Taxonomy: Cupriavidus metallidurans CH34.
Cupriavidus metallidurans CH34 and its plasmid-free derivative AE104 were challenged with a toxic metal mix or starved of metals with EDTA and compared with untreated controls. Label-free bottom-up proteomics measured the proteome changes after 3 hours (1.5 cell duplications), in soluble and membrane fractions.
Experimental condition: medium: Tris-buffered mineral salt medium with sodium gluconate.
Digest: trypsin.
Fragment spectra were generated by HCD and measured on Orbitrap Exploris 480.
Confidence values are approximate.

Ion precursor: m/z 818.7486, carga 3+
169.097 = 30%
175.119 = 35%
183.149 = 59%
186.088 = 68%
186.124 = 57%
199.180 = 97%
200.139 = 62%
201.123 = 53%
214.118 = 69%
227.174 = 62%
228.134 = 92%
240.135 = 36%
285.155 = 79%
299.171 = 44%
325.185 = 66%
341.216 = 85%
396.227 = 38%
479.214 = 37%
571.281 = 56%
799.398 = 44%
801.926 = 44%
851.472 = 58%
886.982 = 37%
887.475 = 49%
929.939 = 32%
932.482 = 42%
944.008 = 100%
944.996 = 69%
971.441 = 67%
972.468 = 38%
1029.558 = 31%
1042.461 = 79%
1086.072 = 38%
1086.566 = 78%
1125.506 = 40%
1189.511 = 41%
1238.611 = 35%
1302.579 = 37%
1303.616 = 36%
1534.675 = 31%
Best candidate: LLNLAAPVQTMLM[Oxidation]AGDLDMGHAR (prob. 98%)
Molecular formula: C104H176N30O32S3
Matched intensity: 41%
Bond coverage: 11 of 22
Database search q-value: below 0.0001
Residues the ladder does not order: L4-A6, P7-Q9, T10-M11, G15-D16, L17-D18, M19-A22
Assignments: 175.119 = y1; 199.180 = a2; 227.174 = b2; 240.135 = int AAP; 299.171 = int NLA; 325.185 = int PVQ; 341.216 = b3; 396.227 = int APVQ; 571.281 = y5; 799.398 = y7; 929.939 = y17^2; 971.441 = y9; 1042.461 = y10; 1125.506 = y11-64; 1189.511 = y11; 1302.579 = y12; 1534.675 = y14